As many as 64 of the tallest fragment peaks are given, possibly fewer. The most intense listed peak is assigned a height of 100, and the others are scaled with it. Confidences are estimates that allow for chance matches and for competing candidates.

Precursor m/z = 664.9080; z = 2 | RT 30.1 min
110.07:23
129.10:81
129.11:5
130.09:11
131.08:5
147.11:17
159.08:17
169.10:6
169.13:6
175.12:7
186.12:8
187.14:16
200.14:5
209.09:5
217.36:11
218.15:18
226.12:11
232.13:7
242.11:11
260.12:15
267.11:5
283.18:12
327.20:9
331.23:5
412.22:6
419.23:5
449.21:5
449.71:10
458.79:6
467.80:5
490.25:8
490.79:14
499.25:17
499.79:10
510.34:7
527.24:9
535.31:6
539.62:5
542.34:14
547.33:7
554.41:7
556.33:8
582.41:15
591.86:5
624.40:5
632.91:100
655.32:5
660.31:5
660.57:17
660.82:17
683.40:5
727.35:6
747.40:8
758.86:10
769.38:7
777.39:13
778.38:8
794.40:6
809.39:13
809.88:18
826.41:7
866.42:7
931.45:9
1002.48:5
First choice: RALKIPAM[+15.9949]TIAK 90%
Modified residues: oxidation on M8; Calculated mass: 1327.8010 Da; Precursor mass error: +0.4 ppm; Measured neutral mass: 1327.801 Da; Residues whose order the peaks leave open: R1-I5, P6-T9
Fragment matches:
- 632.91: precursor-CH4SO^2
- 129.10: y1-H2O
- 218.15: y2
- 147.11: y1
- 582.41: b5
- 542.34: y10-H2O^2
- 490.79: b9-H2O^2
- 130.09: y1-NH3
- 499.79: b9^2
- 556.33: b10^2
- 747.40: y7
- 554.41: a5
- 547.33: b10-H2O^2
- 683.40: y7-CH4SO
- 331.23: y3
- 591.86: b11^2
- 129.11: a1
- 200.14: y2-H2O

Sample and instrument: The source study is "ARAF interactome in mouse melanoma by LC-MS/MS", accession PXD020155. Sample from Mus musculus. Conditions of this sample: strain: NRAS-mutated mouse melanoma cells; material: cultured melanoma cells; medium: HAM F-12 with 10% fetal bovine serum; extract: anti-ARAF immunoprecipitation, on-bead tryptic digest. The enzyme used for digestion was trypsin. Fragmentation was carried out by HCD, with Q Exactive HF-X as the instrument.